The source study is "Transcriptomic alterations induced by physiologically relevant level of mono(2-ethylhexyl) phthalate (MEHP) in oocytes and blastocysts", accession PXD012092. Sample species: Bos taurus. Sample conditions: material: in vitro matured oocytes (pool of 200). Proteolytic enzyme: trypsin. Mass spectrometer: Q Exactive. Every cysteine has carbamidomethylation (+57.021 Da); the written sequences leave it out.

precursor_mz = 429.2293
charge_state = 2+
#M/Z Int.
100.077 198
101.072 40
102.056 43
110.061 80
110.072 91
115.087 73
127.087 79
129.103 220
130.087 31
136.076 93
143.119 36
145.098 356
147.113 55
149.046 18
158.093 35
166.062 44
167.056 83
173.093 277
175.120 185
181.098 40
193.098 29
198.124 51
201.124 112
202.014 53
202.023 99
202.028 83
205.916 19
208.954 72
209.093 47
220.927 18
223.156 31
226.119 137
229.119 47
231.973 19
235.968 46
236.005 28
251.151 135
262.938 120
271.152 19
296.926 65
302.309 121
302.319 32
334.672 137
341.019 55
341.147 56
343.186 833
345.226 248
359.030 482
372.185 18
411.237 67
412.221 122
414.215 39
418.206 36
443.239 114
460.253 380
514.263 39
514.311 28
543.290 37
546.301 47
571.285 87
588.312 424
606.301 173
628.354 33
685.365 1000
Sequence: ATPQDGLR 0.99
Formula: C35H60N12O13; Calculated monoisotopic mass: 856.4403 Da; Precursor error: +4.4 ppm; Matched intensity: 54%; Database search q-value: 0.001; Neutral mass: 856.444 Da
Peak annotations:
101.07	imm. Q
145.10	a(2)
158.09	y(1)-NH3
173.09	b(2)
175.12	y(1)
198.12	PQ-CO internal
226.12	PQ internal
334.67	y(6)-NH3++
341.15	PQD internal
343.19	y(6)++
345.23	y(3)
460.25	y(4)
571.29	y(5)-NH3
588.31	y(5)
685.37	y(6)